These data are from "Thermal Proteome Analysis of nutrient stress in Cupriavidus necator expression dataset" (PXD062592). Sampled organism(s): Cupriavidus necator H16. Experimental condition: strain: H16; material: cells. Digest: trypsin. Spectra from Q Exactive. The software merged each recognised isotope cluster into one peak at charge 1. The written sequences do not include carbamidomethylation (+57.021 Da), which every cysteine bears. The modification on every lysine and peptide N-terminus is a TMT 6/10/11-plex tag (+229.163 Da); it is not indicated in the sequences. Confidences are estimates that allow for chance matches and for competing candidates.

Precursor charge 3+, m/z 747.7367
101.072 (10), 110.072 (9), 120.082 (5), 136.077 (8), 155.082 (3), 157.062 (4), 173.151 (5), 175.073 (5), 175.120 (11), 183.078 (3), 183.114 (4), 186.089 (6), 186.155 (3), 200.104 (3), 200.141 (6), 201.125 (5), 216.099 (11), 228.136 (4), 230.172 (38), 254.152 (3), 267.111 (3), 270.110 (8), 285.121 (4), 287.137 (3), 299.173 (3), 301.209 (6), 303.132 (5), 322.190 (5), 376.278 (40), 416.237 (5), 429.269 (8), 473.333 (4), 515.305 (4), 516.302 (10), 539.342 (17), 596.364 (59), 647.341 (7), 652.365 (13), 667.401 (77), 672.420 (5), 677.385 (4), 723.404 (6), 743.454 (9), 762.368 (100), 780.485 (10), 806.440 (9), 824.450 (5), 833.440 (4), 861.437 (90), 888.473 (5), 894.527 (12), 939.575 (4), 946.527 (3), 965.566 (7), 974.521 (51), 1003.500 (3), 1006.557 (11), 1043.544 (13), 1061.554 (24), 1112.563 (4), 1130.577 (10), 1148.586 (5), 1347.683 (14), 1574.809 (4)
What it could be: {"AQSMDVLSSQANIAGYK": "very high, 99%"}
Modifications: only the fixed ones; Formula: C91[13C]8H163N23[15N]2O31S; Mass error: +0.3 ppm; Share of listed intensity explained: 82%; Bond coverage: 16 of 16; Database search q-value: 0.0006; Order not shown by the fragments: none
Fragment matches: y(1) +K (376.278); y(2) +Y (539.342); y(3) +G (596.364); y(4) +A (667.401); y(5) +I (780.485); y(6) +N (894.527); y(7) +A (965.566); b(1) +A (301.209); b(2) +Q (429.269); b(3) +S (516.302); b(4) +M (647.341); b(5) +D (762.368); b(6) +V (861.437); b(7) +L (974.521); b(8) +S (1061.554); b(9) +S (1148.586); b(11) +QA (1347.683); b(13) +NI (1574.809); b(8)-H2O (1043.544); b(9)-H2O (1130.577); a(6) (833.440); a(7) (946.527); internal SS-H2O (157.062); internal SS (175.073); internal LS-H2O (183.114); internal AN (186.089); internal QA (200.104); internal NI-CO (200.141); internal LS (201.125); internal QS (216.099); internal NI (228.136); internal SSQ-H2O (285.121); internal SQA (287.137); internal ANI (299.173); internal SSQ (303.132); imm(Q) (101.072); imm(Y) (136.077); tag ion (230.172)